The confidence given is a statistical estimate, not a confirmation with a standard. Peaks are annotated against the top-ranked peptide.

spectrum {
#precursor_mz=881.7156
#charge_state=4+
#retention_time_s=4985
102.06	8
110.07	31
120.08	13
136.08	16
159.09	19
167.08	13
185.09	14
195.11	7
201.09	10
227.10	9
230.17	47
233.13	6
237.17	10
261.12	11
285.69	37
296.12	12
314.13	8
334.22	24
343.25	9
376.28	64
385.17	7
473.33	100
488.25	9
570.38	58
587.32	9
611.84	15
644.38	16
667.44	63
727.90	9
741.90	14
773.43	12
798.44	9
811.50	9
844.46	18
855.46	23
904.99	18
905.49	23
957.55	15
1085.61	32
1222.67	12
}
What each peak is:
mz,ion
376.28,y1
473.33,y2
237.17,y2 2+
570.38,y3
285.69,y3 2+
667.44,y4
334.22,y4 2+
343.25,b1
644.38,b4
773.43,b5
844.46,b6
957.55,b7
1085.61,b8
1222.67,b9
611.84,b9 2+
741.90,b11 2+
798.44,b12 2+
855.46,b13 2+
904.99,b14 2+
167.08,internal PS-H2O
185.09,internal PS
195.11,internal PP
201.09,internal EA
233.13,internal PY-CO
261.12,internal PY
296.12,internal PSE-H2O
314.13,internal PSE
385.17,internal PSEA
488.25,internal PYIN
587.32,internal PYINV
102.06,E immonium
110.07,H immonium
136.08,Y immonium
159.09,W immonium
230.17,tag ion
905.49,b14 2+ iso1
Ranking:
1. (tmt)-ISVDEALQHPYINVWYDPSEAEAPPPK(tmt): confident
Matched intensity: 95%
Bond coverage: 15 of 26
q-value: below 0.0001
Measured neutral mass: 3522.833 Da
Order taken from the database: S2-D4, P10-Y11, W15-A23

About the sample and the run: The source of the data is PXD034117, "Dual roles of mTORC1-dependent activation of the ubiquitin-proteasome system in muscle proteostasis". This one is from Mus musculus. For digestion, trypsin was used. These spectra were measured on Q Exactive HF.